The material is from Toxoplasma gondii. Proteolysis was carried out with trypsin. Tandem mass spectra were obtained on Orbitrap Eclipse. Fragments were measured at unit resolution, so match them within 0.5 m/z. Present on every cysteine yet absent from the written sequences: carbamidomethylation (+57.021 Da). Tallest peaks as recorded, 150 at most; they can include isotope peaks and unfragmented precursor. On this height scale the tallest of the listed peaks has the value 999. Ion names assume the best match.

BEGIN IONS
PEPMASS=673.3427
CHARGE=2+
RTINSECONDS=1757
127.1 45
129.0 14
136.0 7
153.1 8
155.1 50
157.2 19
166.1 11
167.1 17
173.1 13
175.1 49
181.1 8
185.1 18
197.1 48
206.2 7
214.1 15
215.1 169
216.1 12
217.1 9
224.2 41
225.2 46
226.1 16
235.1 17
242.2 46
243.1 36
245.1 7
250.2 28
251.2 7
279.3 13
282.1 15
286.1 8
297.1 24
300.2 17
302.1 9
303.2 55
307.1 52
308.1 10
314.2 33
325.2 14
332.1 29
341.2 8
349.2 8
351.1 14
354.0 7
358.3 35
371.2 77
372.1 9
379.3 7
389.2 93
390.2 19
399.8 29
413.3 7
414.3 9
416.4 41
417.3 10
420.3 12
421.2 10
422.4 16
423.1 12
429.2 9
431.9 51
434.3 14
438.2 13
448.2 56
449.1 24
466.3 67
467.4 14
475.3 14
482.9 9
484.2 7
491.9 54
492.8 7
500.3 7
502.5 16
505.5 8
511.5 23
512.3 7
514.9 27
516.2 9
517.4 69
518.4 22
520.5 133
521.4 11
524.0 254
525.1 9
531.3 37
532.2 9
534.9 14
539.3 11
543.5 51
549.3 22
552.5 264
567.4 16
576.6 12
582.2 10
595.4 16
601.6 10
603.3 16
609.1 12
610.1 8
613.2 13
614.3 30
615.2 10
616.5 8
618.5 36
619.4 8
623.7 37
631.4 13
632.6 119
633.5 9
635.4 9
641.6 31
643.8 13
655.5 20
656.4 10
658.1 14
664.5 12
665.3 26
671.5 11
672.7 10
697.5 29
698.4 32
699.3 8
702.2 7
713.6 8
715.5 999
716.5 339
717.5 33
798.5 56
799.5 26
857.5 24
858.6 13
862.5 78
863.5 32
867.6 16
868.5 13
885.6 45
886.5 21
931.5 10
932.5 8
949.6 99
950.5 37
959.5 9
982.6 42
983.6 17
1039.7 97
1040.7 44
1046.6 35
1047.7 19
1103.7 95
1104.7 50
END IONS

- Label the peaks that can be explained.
  175.1 is y1 +R | 303.2 is y2 +Q | 416.4 is y3 +I | 517.4 is y4 +T | 618.5 is y5 +T | 715.5 is y6 +P | 358.3 is y6 2+ | 862.5 is y7 +M[Oxidation] | 431.9 is y7 2+ | 949.6 is y8 +S | 1046.6 is y9 +P | 524.0 is y9 2+ | 1103.7 is y10 +G | 552.5 is y10 2+ | 697.5 is y6-H2O | 698.4 is y6-NH3 | 225.2 is b2-H2O | 466.3 is b5-H2O | 215.1 is a2 | 417.3 is y3 13C | 467.4 is b5-H2O 13C | 518.4 is y4 13C | 619.4 is y5 13C | 699.3 is y6-NH3 13C | 716.5 is y6 13C | 863.5 is y7 13C | 950.5 is y8 13C | 1047.7 is y9 13C | 1104.7 is y10 13C

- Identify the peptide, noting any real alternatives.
  1. EIGPSM[Oxidation]PTTIQR - high, 99%

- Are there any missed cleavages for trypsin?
  Count: 0.